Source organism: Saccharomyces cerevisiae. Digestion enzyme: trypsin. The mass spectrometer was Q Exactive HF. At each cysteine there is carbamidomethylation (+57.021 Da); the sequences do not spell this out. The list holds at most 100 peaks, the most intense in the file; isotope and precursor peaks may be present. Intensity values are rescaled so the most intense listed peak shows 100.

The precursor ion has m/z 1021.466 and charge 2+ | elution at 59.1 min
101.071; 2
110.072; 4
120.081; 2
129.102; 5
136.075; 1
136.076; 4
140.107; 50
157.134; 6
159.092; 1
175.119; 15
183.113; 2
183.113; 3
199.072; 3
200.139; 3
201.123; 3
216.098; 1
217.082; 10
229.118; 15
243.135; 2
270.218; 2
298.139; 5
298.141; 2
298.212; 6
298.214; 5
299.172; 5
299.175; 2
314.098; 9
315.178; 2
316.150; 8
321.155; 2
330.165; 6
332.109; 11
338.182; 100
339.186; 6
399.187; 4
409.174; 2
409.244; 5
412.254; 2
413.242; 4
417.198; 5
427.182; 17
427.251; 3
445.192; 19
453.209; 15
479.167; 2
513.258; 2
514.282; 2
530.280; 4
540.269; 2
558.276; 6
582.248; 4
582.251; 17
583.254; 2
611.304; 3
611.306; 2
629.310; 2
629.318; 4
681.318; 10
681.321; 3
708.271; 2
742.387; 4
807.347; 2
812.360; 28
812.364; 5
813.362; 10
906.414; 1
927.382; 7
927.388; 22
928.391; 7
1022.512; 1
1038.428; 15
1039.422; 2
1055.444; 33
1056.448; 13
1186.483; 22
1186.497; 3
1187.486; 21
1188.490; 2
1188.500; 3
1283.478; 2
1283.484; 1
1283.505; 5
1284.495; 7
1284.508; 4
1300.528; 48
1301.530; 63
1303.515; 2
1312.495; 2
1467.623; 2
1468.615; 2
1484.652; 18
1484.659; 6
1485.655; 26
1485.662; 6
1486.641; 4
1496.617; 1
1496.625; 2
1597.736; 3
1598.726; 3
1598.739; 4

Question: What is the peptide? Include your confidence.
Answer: LDSELK[Propionyl]NMQDMVEDYR, 0.90

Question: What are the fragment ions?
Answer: Imm-Q at 101.071; Imm-Y at 136.075; y1 at 175.119; internal SE-H2O at 199.072; a2 at 201.123; internal SE at 217.082; b2 at 229.118; internal EL at 243.135; internal LK[Propionyl]-CO at 270.218; b3-H2O at 298.139; internal LK[Propionyl] at 298.212; internal K[Propionyl]N at 299.172; internal DSE-H2O at 314.098; b3 at 316.150; y2-NH3 at 321.155; internal SEL at 330.165; internal DSE at 332.109; y2 at 338.182; y2 13C at 339.186; internal LK[Propionyl]N at 412.254; a4 at 417.198; b4-H2O at 427.182; b4 at 445.192; y3 at 453.209; a5 at 530.280; b5-H2O at 540.269; b5 at 558.276; y4 at 582.251; y4 13C at 583.254; y5 at 681.321; y6 at 812.360; y6 13C at 813.362; y7 at 927.388; y7 13C at 928.391; y8-NH3 at 1038.428; y8 at 1055.444; y8 13C at 1056.448; y9 at 1186.483; y9 13C at 1187.486; y9 13C2 at 1188.490; y10-NH3 at 1283.505; y10-NH3 13C at 1284.508; y10 at 1300.528; y10 13C at 1301.530; y11-NH3 at 1467.623; y11-NH3 13C at 1468.615; y11 at 1484.652; y11 13C at 1485.655; y11 13C at 1485.662; y12 at 1597.736; y12 13C at 1598.726; y12 13C at 1598.739

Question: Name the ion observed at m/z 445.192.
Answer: m/z 445.192 is assigned as b4, that is, the first 4 residues (LDSE), charge 1+.

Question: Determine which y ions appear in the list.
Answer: y1, y2, y3, y4, y5, y6, y7, y8, y9, y10, y11 and y12.

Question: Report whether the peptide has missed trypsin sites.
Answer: The peptide contains none.

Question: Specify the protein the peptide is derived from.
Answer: Keratin, type II cytoskeletal 1 (KRT1, P04264, Homo sapiens), residues 252 to 267.